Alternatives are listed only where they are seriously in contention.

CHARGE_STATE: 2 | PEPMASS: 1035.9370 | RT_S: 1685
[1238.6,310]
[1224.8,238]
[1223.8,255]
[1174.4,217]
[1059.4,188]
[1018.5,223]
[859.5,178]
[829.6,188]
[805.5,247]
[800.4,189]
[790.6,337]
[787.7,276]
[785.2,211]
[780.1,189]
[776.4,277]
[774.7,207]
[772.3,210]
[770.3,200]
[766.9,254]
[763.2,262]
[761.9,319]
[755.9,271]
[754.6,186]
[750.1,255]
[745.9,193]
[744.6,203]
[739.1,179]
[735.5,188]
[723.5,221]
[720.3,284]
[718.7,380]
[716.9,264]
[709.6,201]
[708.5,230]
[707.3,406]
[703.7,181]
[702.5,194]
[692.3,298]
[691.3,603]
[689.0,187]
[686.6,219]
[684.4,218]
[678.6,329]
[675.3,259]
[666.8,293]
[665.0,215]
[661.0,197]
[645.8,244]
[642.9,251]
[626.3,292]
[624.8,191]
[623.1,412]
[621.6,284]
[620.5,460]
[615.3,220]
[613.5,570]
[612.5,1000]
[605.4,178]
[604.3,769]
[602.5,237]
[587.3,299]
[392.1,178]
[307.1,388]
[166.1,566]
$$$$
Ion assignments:
- y5, 604.3
- y6, 691.3
- y7, 790.6
- y11, 1238.6
- b6-H2O or y5-NH3, 587.3
- b7, 720.3
- y3, 392.1
Possible identities:
- VM(+15.99)AGETDIDM(+15.99)ADVSPDNMK (prob. 0.90)
Mods: oxidation on M2 and oxidation on M10
Formula: C82H135N21O35S3
Precursor error: +0.1 ppm
Taxon: Ruminiclostridium cellulolyticum
Precursor neutral mass: 2069.859 Da
Order not shown by the fragments: V1-D7, D9-D12, P15-D16, N17-K19

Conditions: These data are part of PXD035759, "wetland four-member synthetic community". Conditions of this sample: organism: Ruminiclostridium cellulolyticum + Desulfovibrio vulgaris + Methanospirillum hungatei + Methanosaeta concilii; strain: H10 + Hildenborough + JF-1 + GP6; material: cells (quad-culture cell pellet); medium: modified VM medium with 10 g/L cellulose. Proteins were proteolysed with trypsin. How were the spectra acquired? On LTQ Orbitrap Elite, using HCD. Fragment masses are of low resolution, good to about 0.5 m/z.